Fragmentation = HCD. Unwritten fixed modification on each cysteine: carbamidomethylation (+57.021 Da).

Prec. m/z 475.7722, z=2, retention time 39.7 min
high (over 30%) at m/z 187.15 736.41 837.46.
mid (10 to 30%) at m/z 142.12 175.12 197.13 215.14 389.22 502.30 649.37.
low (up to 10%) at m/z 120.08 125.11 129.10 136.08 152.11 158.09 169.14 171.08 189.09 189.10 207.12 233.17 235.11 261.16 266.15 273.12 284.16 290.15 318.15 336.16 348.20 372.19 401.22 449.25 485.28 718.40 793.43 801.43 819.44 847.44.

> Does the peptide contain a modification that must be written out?
No, nothing to report.

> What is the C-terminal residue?
Arginine [R].

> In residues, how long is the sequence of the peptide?
8 amino acid residues.

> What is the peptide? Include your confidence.
* ITSFLVDR (0.99)

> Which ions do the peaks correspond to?
120.08 imm(F), 158.09 y1-NH3, 171.08 int. TS-H2O, 175.12 y1, 187.15 a2, 189.09 int. TS, 197.13 b2-H2O, 207.12 int. SF-CO, 215.14 b2, 233.17 int. FL-CO, 235.11 int. SF, 261.16 int. FL, 273.12 y2-NH3, 284.16 b3-H2O, 290.15 y2, 318.15 int. TSF-H2O, 336.16 int. TSF, 348.20 int. SFL, 372.19 y3-NH3, 389.22 y3, 449.25 b4, 485.28 y4-NH3, 502.30 y4, 649.37 y5, 718.40 y6-H2O, 736.41 y6, 819.44 y7-H2O, 837.46 y7

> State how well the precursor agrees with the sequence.
The expected m/z is 475.7689, making the error +6.9 ppm.

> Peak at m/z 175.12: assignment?
Assignment for m/z 175.12: y1, i.e. the last residue (R), charge 1+.

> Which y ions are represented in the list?
y1, y2, y3, y4, y5, y6 and y7.